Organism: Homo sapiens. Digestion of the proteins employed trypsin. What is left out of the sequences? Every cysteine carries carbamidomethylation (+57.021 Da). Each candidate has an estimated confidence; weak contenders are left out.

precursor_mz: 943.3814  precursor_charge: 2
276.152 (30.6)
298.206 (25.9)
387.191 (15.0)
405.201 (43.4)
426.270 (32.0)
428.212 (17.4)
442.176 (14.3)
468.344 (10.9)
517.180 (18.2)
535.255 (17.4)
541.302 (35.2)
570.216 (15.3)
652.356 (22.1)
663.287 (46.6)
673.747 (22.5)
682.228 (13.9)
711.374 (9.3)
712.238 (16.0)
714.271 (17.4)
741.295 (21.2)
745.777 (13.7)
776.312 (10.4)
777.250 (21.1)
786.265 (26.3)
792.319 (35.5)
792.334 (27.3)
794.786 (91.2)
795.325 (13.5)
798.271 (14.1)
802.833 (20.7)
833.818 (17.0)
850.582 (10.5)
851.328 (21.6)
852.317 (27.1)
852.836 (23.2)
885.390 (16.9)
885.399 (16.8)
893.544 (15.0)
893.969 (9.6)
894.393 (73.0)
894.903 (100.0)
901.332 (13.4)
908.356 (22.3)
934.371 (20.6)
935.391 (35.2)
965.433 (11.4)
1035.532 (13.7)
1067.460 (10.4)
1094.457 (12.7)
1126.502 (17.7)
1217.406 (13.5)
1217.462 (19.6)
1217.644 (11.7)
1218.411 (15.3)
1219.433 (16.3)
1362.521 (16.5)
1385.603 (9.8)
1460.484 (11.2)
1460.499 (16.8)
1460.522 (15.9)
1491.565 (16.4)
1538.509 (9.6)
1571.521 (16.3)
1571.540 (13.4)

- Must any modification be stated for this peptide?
  Yes. To report: phosphorylation on S7.

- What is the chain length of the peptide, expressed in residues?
  15 amino acid residues.

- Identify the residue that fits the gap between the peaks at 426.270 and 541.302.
  It works out to 115.032, which fits aspartate (D) (residue mass 115.027).

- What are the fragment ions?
  276.15: y2
387.19: y3-H2O
405.20: y3
426.27: b4
517.18: internal EEEE
541.30: b5
663.29: y5
786.27: y12-NH3 2+
792.32: y6
794.79: y12 2+
851.33: y13 2+
894.39: precursor-H3PO4 2+
894.90: precursor-H3PO4 2+ 13C
934.37: precursor-H2O 2+
1094.46: b9
1217.41: y9
1218.41: y9 13C
1362.52: y11-H3PO4
1460.50: y11
1571.52: y12-NH3

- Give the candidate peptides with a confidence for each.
  ALIQDQS(ph)EEEEEEEK (high, 99%)

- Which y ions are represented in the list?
  y2, y3, y5, y6, y9, y11, y12 and y13.